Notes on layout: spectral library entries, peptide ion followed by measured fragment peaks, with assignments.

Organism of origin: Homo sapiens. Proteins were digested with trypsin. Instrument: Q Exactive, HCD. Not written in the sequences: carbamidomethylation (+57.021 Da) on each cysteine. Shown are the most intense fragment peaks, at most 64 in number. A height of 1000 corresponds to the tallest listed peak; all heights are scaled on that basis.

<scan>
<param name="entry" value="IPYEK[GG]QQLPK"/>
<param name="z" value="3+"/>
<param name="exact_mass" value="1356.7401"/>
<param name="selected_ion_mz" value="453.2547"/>
<x>101.072 110.072 115.051 120.081 129.103 130.087 136.076 141.103 143.118 147.113 156.077 157.098 169.134 172.072 173.129 175.087 175.119 183.150 189.160 197.129 199.181 200.139 201.124 204.135 211.144 213.033 226.119 226.156 227.175 228.134 233.129 244.166 251.150 261.124 261.156 266.125 267.109 271.140 277.622 296.659 302.407 357.251 359.204 369.220 390.167 390.877 396.552 408.225 478.218 485.309 490.279 509.249 517.298 522.270 554.238 565.814 594.325 594.828 613.366 622.837 635.352 749.396 789.391 806.417</x>
<y>183 682 206 497 753 219 273 250 79 395 291 215 63 66 112 96 169 156 68 91 312 65 71 58 92 130 90 234 59 70 297 1000 66 190 176 74 82 148 84 74 101 151 74 210 85 91 89 82 83 80 141 71 84 112 73 104 116 119 58 101 78 90 71 347</y>
<ion>"imm. Q" "" "" "" "y1-H2O" "y1-NH3" "imm. Y" "" "" "y1" "" "" "" "" "" "" "" "a2" "" "" "" "" "" "" "b2" "" "" "y2-H2O" "" "" "" "y2" "" "" "" "" "" "" "" "" "" "y3" "" "" "int(PYE)" "" "" "" "" "y4" "" "" "" "" "" "" "" "" "y5" "y9++" "" "" "" ""</ion>
</scan>
Confidence: 99%

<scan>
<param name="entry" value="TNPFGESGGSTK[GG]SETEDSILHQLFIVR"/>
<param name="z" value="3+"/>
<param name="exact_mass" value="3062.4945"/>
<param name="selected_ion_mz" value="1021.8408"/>
<x>101.072 110.072 113.035 120.081 129.066 129.103 136.076 143.118 156.077 169.134 171.077 175.119 181.061 197.129 199.072 201.123 216.098 217.134 217.605 245.129 274.188 302.151 313.152 318.146 387.273 403.198 431.194 432.223 456.776 486.220 500.213 513.319 518.226 525.246 534.342 608.787 613.376 647.426 775.485 853.364 893.973 912.545 918.127 944.475 950.145 950.480 1015.045 1015.549 1025.628 1049.486 1066.069 1138.095 1166.105 1166.604 1209.620 1210.121 1225.744 1274.645 1294.145 1302.656 1303.155 1340.778 1376.693 1425.211</x>
<y>81 319 75 272 206 88 403 101 109 104 127 417 77 91 117 79 875 768 197 403 164 274 119 130 195 107 333 89 232 86 97 119 79 160 263 108 141 280 478 89 132 555 91 151 256 1000 76 107 314 136 92 126 140 241 186 401 183 100 97 148 300 79 86 158</y>
<ion>"imm. Q" "imm. H" "" "imm. F" "" "" "" "" "" "" "" "y1" "" "" "b2-NH3" "int(SI)" "b2" "int(PF-CO)" "" "int(PF)" "y2" "int(PFG)" "b3" "" "y3" "" "int(PFGE)" "" "y7++" "" "b5-NH3" "y8++" "int(PFGES)" "" "y4" "" "y10++" "y5" "y6" "b16-H2O++" "y15++" "y7" "" "" "y25+++" "" "y16++" "y16++ iso1" "y8" "" "" "" "y20++" "y20++ iso1" "y21++" "y21++ iso1" "y10" "" "y23-NH3++" "y23++" "y23++ iso1" "y11" "" ""</ion>
</scan>
Confidence: 99%

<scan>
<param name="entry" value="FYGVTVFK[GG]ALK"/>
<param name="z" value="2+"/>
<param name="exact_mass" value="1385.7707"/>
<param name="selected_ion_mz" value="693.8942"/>
<x>101.072 110.072 120.081 129.066 129.103 130.087 133.043 133.086 136.076 141.103 143.118 147.113 159.092 171.113 173.129 175.120 181.061 183.113 183.150 185.165 187.108 187.145 198.087 200.140 201.123 211.108 215.139 216.099 219.150 221.092 228.134 233.165 235.119 240.135 244.166 258.146 261.159 262.086 283.145 289.097 297.156 311.140 318.145 331.234 339.203 350.147 368.161 388.166 427.267 439.235 461.252 573.290 573.373 574.336 674.337 720.443 734.313 773.405 793.386 819.511 892.458 920.560 1061.532 1076.649</x>
<y>134 250 1000 55 289 126 88 246 840 60 81 197 82 104 68 113 62 188 91 105 56 156 152 88 83 97 123 64 82 56 159 125 64 85 231 104 66 60 983 120 147 336 56 83 57 86 422 100 80 97 77 178 101 75 111 197 86 54 73 118 69 355 67 299</y>
<ion>"" "" "imm. F" "" "y1-H2O" "y1-NH3" "" "" "imm. Y" "" "" "y1" "" "" "int(VT-CO)" "" "" "int(VT-H2O)" "" "" "" "" "" "" "int(VT)" "" "" "" "" "int(YG)" "" "" "" "int(GVT-H2O)" "" "int(GVT)" "" "" "a2" "" "" "b2" "" "y3" "" "b3-H2O" "b3" "" "int(K[GG]AL)" "" "int(FK[GG]A)" "" "y4" "int(FK[GG]AL)" "" "y5" "" "" "" "y6" "" "y7" "" "y9"</ion>
</scan>
Confidence: 99%

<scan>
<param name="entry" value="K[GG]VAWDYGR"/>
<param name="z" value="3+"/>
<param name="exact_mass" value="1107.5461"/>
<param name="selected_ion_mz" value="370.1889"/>
<x>102.056 110.072 115.051 120.081 123.081 129.103 130.066 130.087 132.081 136.076 141.103 143.118 147.113 149.045 156.077 157.134 157.614 158.093 159.092 166.087 167.056 168.056 170.060 173.129 175.119 185.165 187.087 187.144 201.124 215.114 215.139 218.126 225.099 230.129 231.113 232.141 235.119 251.151 253.130 256.039 257.198 258.124 266.999 268.979 272.173 285.010 299.062 303.021 314.220 324.030 334.130 335.113 340.146 342.215 351.916 352.139 352.176 352.212 355.071 373.081 395.205 413.251 510.232 696.310</x>
<y>34 243 47 274 44 209 98 78 33 177 170 30 85 32 116 38 29 43 191 40 135 36 48 36 133 44 78 62 32 45 32 108 48 33 35 105 64 44 47 31 30 36 34 144 55 929 84 233 50 61 45 54 55 45 83 103 70 40 1000 109 215 49 154 44</y>
<ion>"" "" "" "" "" "" "" "" "" "imm. Y" "" "" "" "" "" "" "" "y1-NH3" "imm. W" "" "" "" "" "" "y1" "" "" "" "" "y2-NH3" "" "" "" "" "" "y2" "" "" "" "" "" "" "" "" "" "" "" "" "a2" "" "" "" "y5-NH3++" "b2" "" "" "" "" "" "" "y3" "b3" "y4" "y5"</ion>
</scan>
Confidence: 99%